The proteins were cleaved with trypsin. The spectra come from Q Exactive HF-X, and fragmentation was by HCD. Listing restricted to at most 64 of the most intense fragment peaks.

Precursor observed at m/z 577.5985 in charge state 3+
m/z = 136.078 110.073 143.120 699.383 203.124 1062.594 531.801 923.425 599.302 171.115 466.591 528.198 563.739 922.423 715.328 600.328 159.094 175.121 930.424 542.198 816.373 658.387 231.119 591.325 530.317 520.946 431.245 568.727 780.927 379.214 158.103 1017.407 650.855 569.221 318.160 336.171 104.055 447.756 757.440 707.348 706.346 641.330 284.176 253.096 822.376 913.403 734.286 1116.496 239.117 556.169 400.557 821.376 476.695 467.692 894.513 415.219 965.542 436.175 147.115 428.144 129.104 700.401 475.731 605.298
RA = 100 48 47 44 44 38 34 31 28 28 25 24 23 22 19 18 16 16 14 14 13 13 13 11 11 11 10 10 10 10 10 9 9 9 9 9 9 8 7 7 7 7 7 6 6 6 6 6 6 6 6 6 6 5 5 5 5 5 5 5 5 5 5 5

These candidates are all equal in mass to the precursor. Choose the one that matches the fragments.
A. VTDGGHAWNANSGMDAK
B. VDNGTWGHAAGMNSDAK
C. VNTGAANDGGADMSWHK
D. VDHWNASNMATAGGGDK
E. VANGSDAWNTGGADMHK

VANGSDAWNTGGADMHK, candidate E. Matched b and y ions per candidate: 1 for A, 1 for B, 2 for C, 3 for D and 8 for E.

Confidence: 99%
Explained peaks:
| m/z | ion |
|---|---|
| 104.055 | Imm-M |
| 110.073 | Imm-H |
| 129.104 | y1-H2O |
| 143.120 | a2 |
| 147.115 | y1 |
| 159.094 | Imm-W |
| 171.115 | b2 |
| 284.176 | y2 |
| 415.219 | y3 |
| 715.328 | y7 |
| 816.373 | y8 |
| 913.403 | y9-NH3 |
| 930.424 | y9 |
| 1116.496 | y10 |
Looks chimeric with: MVTDTSDIDR [z=2] - y1 175.121, b2 231.119, y5 605.298, y6 706.346, y7 821.376, y8 922.423